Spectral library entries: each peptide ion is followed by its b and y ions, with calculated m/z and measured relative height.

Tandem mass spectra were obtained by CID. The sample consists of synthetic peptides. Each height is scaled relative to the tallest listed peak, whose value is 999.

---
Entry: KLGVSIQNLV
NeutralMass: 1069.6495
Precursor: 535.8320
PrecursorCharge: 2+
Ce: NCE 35
MZ: [231.170, 242.186, 243.158, 299.208, 345.213, 398.276, 420.751, 473.272, 477.293, 485.308, 586.356, 598.392, 673.388, 726.451, 772.456, 829.478, 840.494, 942.562, 953.578]
int: [43, 37, 10, 8, 51, 361, 117, 100, 999, 60, 17, 227, 125, 160, 15, 64, 174, 2, 123]
ion: ["y2", "b2", "b5²⁺", "b3", "y3", "b4", "b8²⁺", "y4", "b9²⁺", "b5", "y5", "b6", "y6", "b7", "y7", "y8", "b8", "y9", "b9"]

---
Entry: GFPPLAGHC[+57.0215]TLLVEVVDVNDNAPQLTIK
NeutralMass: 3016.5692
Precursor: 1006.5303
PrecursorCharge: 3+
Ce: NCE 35
MZ: [302.150, 350.224, 361.245, 389.206, 399.203, 469.221, 474.329, 500.277, 512.287, 557.299, 576.287, 583.324, 602.387, 632.829, 664.346, 682.363, 699.440, 713.880, 746.884, 763.415, 770.477, 777.404, 796.419, 845.953, 877.470, 884.520, 903.466, 934.012, 937.435, 953.001, 990.554, 999.547, 1010.022, 1038.483, 1067.536, 1113.590, 1121.093, 1124.557, 1151.567, 1189.623, 1208.602, 1212.658, 1253.652, 1264.651, 1272.631, 1327.685, 1329.173, 1363.719, 1426.754, 1436.239, 1480.781, 1492.762, 1525.822, 1591.830, 1654.865, 1690.899, 1753.933, 1805.925, 1867.017, 1904.994]
int: [4, 3, 150, 8, 6, 3, 85, 7, 14, 15, 11, 16, 25, 35, 31, 121, 999, 63, 151, 29, 194, 33, 424, 448, 51, 208, 709, 70, 23, 811, 67, 76, 13, 48, 239, 497, 29, 114, 378, 29, 39, 196, 24, 83, 292, 237, 515, 105, 155, 248, 4, 39, 16, 43, 18, 23, 6, 21, 10, 4]
ion: ["b3", "y6²⁺", "y3", "b8²⁺", "b4", "b9²⁺", "y4", "y9²⁺", "b5", "y10²⁺", "b11²⁺", "b6", "y5", "b12²⁺", "y12²⁺", "b13²⁺", "y6", "y13²⁺", "b14²⁺", "y14²⁺", "y7", "b8", "b15²⁺", "b16²⁺", "y16²⁺", "y8", "b17²⁺", "y17²⁺", "b9", "b18²⁺", "y18²⁺", "y9", "b19²⁺", "b10", "b20²⁺", "y10", "y20²⁺", "b21²⁺", "b11", "y21²⁺", "b23²⁺", "y11", "y23²⁺", "b12", "b24²⁺", "y12", "b25²⁺", "b13", "y13", "b27²⁺", "y27²⁺", "b14", "y14", "b15", "y15", "b16", "y16", "b17", "y17", "b18"]

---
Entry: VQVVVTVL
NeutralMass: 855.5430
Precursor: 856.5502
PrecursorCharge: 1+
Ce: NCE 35
MZ: [327.203, 332.218, 426.271, 431.286, 525.340, 530.355, 626.387, 629.423, 725.456, 757.482]
int: [27, 1, 73, 9, 138, 15, 189, 7, 999, 1]
ion: ["b3", "y3", "b4", "y4", "b5", "y5", "b6", "y6", "b7", "y7"]

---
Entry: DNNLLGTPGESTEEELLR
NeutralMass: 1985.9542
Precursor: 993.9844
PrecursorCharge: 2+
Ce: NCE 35
MZ: [288.203, 344.120, 401.287, 457.204, 530.330, 553.272, 570.288, 627.310, 630.309, 659.372, 709.344, 728.357, 788.415, 822.428, 825.410, 879.449, 882.432, 889.463, 936.471, 976.495, 1011.474, 1098.506, 1105.537, 1162.559, 1199.554, 1259.611, 1328.596, 1360.659, 1417.681, 1457.639, 1530.765, 1586.682, 1643.849, 1699.766, 1757.892, 1812.850]
int: [4, 24, 14, 84, 19, 62, 97, 25, 7, 27, 3, 110, 16, 31, 2, 23, 4, 24, 12, 243, 8, 5, 17, 52, 4, 999, 6, 94, 336, 7, 96, 7, 6, 6, 1, 10]
ion: ["y2", "b3", "y3", "b4", "y4", "y9²⁺", "b5", "b6", "y11²⁺", "y5", "y13²⁺", "b7", "y6", "y15²⁺", "b8", "y16²⁺", "b9", "y7", "y17²⁺", "y8", "b10", "b11", "y9", "y10", "b12", "y11", "b13", "y12", "y13", "b14", "y14", "b15", "y15", "b16", "y16", "b17"]

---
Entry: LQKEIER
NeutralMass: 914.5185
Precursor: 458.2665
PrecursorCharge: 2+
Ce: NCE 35
MZ: [175.119, 242.150, 250.147, 304.162, 306.689, 337.695, 370.245, 401.725, 417.246, 499.287, 546.288, 612.372, 674.383, 741.414, 802.442]
int: [139, 289, 6, 87, 44, 274, 56, 120, 129, 38, 342, 19, 999, 78, 20]
ion: ["y1", "b2", "b4²⁺", "y2", "b5²⁺", "y5²⁺", "b3", "y6²⁺", "y3", "b4", "y4", "b5", "y5", "b6", "y6"]

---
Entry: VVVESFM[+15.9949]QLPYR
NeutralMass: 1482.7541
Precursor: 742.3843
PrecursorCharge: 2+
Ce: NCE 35
MZ: [298.213, 338.182, 412.210, 427.255, 435.235, 514.287, 529.260, 548.319, 593.782, 643.316, 661.356, 676.378, 692.850, 808.391, 823.413, 936.450, 970.482, 1049.534, 1057.514, 1146.586, 1186.556, 1285.625, 1309.650, 1384.693]
int: [28, 16, 3, 39, 999, 31, 20, 161, 31, 373, 32, 108, 16, 46, 115, 96, 103, 632, 218, 10, 117, 59, 30, 1]
ion: ["b3", "y2", "y6²⁺", "b4", "y3", "b5", "y8²⁺", "y4", "y9²⁺", "y10²⁺", "b6", "y5", "y11²⁺", "b7", "y6", "b8", "y7", "b9", "y8", "b10", "y9", "y10", "b11", "y11"]

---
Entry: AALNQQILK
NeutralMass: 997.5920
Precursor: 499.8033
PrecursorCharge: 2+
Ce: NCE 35
MZ: [143.081, 147.113, 251.173, 256.166, 260.197, 315.203, 370.208, 372.224, 373.281, 428.766, 464.285, 626.326, 629.398, 739.410, 743.441, 852.494, 856.525, 927.562]
int: [10, 53, 3, 79, 176, 2, 45, 14, 90, 999, 125, 41, 159, 132, 473, 207, 217, 4]
ion: ["b2", "y1", "y4²⁺", "b3", "y2", "y5²⁺", "b4", "y6²⁺", "y3", "y7²⁺", "y8²⁺", "b6", "y5", "b7", "y6", "b8", "y7", "y8"]